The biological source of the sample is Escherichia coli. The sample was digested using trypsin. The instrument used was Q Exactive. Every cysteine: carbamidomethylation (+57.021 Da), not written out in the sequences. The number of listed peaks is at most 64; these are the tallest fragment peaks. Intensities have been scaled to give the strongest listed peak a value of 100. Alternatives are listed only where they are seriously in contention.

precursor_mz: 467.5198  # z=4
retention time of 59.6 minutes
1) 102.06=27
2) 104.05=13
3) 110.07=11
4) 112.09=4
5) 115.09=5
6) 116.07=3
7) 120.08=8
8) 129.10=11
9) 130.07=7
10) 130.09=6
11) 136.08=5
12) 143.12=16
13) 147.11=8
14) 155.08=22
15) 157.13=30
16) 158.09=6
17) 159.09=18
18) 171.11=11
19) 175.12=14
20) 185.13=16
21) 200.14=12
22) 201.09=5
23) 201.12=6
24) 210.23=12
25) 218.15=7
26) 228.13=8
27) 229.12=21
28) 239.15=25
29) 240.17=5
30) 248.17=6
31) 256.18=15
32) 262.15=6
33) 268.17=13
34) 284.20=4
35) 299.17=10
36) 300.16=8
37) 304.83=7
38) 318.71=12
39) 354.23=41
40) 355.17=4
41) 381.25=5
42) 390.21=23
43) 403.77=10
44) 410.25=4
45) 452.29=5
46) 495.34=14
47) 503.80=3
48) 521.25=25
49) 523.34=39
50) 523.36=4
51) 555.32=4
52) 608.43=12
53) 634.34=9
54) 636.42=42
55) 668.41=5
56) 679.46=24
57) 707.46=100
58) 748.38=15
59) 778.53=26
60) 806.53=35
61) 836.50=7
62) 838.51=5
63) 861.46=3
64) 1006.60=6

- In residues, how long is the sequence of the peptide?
  Residues: 17.

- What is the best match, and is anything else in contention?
  VRPGILAVEALNLMQSR
Estimated confidence: very strong, 99%

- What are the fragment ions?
  immonium E (102.06); immonium M (104.05); immonium R-NH3 (112.09); b_2-NH3 2+ (120.08); internal GI-CO (143.12); internal PG (155.08); internal LA-CO (157.13); y_1-NH3 (158.09); internal GI (171.11); y_1 (175.12); internal LA (185.13); internal LN-CO (200.14); internal EA (201.09); internal VE-CO (201.12); internal LN (228.13); internal VE (229.12); b_2-NH3 (239.15); b_2 (256.18); y_2 (262.15); internal PGI (268.17); internal GIL (284.20); internal ALN (299.17); internal AVE (300.16); b_6 2+ (318.71); b_7 2+ (354.23); internal PGIL (381.25); y_3 (390.21); b_8 2+ (403.77); b_4 (410.25); internal PGILA (452.29); a_5 (495.34); b_10 2+ (503.80); y_4 (521.25); b_5 (523.34); a_6 (608.43); y_5 (634.34); b_6 (636.42); a_7 (679.46); b_7 (707.46); y_6 (748.38); a_8 (778.53); b_8 (806.53); y_7 (861.46); b_10 (1006.60)

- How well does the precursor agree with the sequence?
  Since the calculated m/z is 467.5200, the error works out to -0.5 ppm.